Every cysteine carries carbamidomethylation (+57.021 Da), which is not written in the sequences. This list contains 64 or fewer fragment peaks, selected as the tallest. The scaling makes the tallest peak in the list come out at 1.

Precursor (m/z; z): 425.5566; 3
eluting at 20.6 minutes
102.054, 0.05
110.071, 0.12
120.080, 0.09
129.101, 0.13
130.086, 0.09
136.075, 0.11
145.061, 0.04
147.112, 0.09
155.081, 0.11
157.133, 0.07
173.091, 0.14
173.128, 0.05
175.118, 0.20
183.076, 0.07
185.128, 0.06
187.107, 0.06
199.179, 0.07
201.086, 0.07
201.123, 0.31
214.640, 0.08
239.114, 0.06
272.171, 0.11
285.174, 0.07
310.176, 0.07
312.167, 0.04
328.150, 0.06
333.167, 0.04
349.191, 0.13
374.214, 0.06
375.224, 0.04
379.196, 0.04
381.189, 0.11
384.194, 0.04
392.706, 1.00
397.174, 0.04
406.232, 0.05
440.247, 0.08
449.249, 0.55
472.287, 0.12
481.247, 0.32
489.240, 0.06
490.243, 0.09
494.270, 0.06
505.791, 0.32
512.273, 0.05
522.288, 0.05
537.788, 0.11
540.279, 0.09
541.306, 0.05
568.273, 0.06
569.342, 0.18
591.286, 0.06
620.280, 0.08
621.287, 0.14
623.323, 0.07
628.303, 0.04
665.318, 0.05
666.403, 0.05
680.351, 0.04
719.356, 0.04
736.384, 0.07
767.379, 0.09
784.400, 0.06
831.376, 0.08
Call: EALLSGM[Oxidation]ERPR
How sure: 0.99
Mods: oxidation on M7
Error: +2.4 ppm
Bonds covered: 6 of 10
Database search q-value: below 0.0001
Protein: Myosin-B/C (O00936)
Precursor neutral mass: 1273.648 Da
Residues the ladder does not order: E1-A2, L4-S5, G6-E8
Peak annotations:
* 102.054 = a(1)
* 173.091 = a(2)
* 175.118 = y(1)
* 183.076 = b(2)-H2O
* 201.086 = b(2)
* 214.640 = y(3)++
* 272.171 = y(2)
* 349.191 = y(6)-CH4SO++
* 381.189 = y(6)++
* 449.249 = y(8)-CH4SO++
* 481.247 = y(8)++
* 505.791 = y(9)-CH4SO++
* 537.788 = y(9)++
* 784.400 = y(7)-CH4SO
* 831.376 = y(7)-NH3

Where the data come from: Species of origin: Toxoplasma gondii ME49. The sample: strain: ME49; extract: in-gel tryptic digest. Protein digestion was performed with trypsin. MS used: Orbitrap Eclipse.